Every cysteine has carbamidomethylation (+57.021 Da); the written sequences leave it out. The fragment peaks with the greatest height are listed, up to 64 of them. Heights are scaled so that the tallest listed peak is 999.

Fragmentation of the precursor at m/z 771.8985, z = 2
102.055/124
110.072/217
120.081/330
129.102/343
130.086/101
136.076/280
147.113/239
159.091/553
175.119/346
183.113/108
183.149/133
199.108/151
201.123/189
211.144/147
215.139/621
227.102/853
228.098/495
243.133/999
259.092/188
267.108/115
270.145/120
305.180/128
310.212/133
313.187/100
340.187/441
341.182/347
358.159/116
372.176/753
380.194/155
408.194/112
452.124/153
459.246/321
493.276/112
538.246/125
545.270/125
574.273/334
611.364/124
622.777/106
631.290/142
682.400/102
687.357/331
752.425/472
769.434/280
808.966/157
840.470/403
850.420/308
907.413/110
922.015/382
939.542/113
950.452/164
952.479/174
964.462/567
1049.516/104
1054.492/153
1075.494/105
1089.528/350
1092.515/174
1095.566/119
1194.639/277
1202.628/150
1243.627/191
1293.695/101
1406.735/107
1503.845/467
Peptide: [Formyl]-AQIIHDSFNLASAK [highly likely]
Modifications: formylation on the N-terminus | Theoretical neutral mass: 1541.7838 Da | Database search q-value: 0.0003 | Taxon: Mus musculus
Fragment annotation:
ion	m/z
imm(H)	110.072
imm(F)	120.081
y1-H2O	129.102
y1-NH3	130.086
y1	147.113
y2-NH3	201.123
b2	228.098
y3	305.180
a3	313.187
b3	341.182
y10^2+	545.270
y9	952.479
b9	1054.492
y10	1089.528
y11	1202.628

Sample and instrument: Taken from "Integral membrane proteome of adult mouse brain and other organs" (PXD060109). The origin of the sample is Mus musculus. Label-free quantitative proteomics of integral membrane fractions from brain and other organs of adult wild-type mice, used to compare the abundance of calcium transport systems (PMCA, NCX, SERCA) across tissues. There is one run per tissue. Recorded for this sample: genotype: wild type; material: intestine; extract: integral membrane fraction (carbonate-extracted); time: adult. Proteins were proteolysed with trypsin.